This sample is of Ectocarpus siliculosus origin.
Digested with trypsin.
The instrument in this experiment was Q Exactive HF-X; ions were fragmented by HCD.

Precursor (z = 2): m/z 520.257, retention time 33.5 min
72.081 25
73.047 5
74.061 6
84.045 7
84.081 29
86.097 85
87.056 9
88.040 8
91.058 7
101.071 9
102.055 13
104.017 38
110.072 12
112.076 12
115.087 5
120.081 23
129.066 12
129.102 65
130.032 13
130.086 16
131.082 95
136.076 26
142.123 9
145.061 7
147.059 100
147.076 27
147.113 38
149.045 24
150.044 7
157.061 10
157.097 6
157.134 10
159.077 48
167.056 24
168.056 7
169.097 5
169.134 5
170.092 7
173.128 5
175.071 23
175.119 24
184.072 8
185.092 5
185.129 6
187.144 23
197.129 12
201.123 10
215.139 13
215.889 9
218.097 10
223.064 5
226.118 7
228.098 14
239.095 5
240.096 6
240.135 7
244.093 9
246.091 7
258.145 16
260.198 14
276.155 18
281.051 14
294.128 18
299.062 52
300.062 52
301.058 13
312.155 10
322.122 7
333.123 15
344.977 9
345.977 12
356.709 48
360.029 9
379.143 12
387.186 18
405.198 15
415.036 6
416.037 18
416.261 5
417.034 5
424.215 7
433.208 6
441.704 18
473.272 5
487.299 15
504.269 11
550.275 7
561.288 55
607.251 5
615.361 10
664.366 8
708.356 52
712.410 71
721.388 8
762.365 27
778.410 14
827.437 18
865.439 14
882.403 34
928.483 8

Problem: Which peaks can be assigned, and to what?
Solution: {"y1": 147.113, "y2": 260.198, "y6": 664.366, "y7": 721.388, "y8": 778.410, "y9": 865.439, "b2": 175.071, "y1-H2O": 129.102, "y1-NH3": 130.086, "y9-H2O++": 424.215, "b2-H2O": 157.061, "b3-H2O": 244.093, "a2": 147.076, "E-H2O immonium": 84.045, "K-NH3 immonium": 84.081, "L/I immonium": 86.097, "E immonium": 102.055, "F immonium": 120.081}

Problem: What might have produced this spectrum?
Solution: SSSGGGFAEIK [99%]

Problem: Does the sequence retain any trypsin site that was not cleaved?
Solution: Missed cleavages: none.

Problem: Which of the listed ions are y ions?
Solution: y1, y2, y6, y7, y8 and y9.

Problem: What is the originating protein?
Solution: Uncharacterized protein (Esi_0282_0032, D7FUZ4), residues 16 to 26.